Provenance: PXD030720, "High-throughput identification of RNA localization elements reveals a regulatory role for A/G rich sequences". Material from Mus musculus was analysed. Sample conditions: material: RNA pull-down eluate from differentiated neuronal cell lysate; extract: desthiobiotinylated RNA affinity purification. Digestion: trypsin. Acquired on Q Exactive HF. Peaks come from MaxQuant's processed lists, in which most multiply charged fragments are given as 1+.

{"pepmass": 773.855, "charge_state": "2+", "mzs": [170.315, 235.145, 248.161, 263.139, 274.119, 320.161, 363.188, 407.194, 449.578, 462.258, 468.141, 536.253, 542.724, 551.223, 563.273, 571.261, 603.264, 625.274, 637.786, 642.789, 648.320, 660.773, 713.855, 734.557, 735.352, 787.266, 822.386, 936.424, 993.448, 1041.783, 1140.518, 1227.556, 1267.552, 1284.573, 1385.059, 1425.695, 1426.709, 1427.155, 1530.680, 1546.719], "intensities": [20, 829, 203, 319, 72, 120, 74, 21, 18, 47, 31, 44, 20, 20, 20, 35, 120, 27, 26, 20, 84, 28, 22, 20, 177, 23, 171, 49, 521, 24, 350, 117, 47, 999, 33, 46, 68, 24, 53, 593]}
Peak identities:
y(2)	248.16
y(3)	363.19
y(4)	462.26
y(6)	648.32
y(7)	735.35
y(8)	822.39
y(9)	936.42
y(10)	993.45
y(11)	1140.52
y(12)	1227.56
y(13)	1284.57
y(13)++	642.79
b(2)	263.14
b(3)	320.16
b(4)	407.19
y(13)-NH3	1267.55
b(5)-H2O	536.25
a(2)	235.15
Candidate: YVGSFGNSSGEVDTK
ID confidence: 0.99
PTMs: none | Elemental formula: C66H99N17O26 | Share of listed intensity explained: 76% | Bonds covered: 11 of 14 | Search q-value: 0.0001 | Protein match: CWF19-like protein 1 (Cwf19l1, Q8CI33) | Organism: Mus musculus